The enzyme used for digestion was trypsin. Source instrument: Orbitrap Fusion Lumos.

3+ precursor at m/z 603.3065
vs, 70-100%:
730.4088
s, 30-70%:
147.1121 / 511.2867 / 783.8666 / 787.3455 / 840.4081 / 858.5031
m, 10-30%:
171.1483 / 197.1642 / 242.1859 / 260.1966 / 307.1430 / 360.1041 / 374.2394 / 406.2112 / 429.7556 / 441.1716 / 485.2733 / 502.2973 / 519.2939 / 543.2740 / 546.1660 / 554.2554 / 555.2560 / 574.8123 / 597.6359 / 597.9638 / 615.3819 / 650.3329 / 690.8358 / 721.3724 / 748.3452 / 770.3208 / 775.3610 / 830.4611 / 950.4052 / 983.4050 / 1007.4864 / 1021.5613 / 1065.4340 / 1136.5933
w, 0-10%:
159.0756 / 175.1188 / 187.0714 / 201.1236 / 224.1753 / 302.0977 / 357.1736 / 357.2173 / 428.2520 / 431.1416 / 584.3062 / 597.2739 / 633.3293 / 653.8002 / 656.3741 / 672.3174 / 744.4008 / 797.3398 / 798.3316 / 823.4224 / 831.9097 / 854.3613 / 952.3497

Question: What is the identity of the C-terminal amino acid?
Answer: Lysine, i.e. K.

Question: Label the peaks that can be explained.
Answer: 147.1121 = y1, 159.0756 = internal-AD-CO, 187.0714 = internal-AD, 224.1753 = b2-H2O, 242.1859 = b2, 260.1966 = y2, 302.0977 = internal-ADD, 357.1736 = internal-DIQ, 360.1041 = internal-DDE, 374.2394 = y3, 428.2520 = b4, 429.7556 = y7^2, 431.1416 = internal-ADDE, 485.2733 = y4-NH3, 502.2973 = y4, 511.2867 = y8^2, 543.2740 = b5, 597.2739 = b10^2, 597.6359 = prec-NH3^3, 615.3819 = y5, 672.3174 = b6, 690.8358 = y11^2, 730.4088 = y6, 748.3452 = y12^2, 770.3208 = b7-NH3, 783.8666 = y13^2, 787.3455 = b7, 840.4081 = y14^2, 858.5031 = y7, 950.4052 = b8, 1021.5613 = y8, 1136.5933 = y9

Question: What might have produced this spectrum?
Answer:
1. KLADDEDYKDIQNLK: 99%
Likely also present: SSEHINEGETAMLVC(cam)K [z=3] - 307.1430 = y2, 406.2112 = y3, 441.1716 = b4, 519.2939 = y4, 554.2554 = b5, 650.3329 = y5, 721.3724 = y6, 797.3398 = b7, 854.3613 = b8, 983.4050 = b9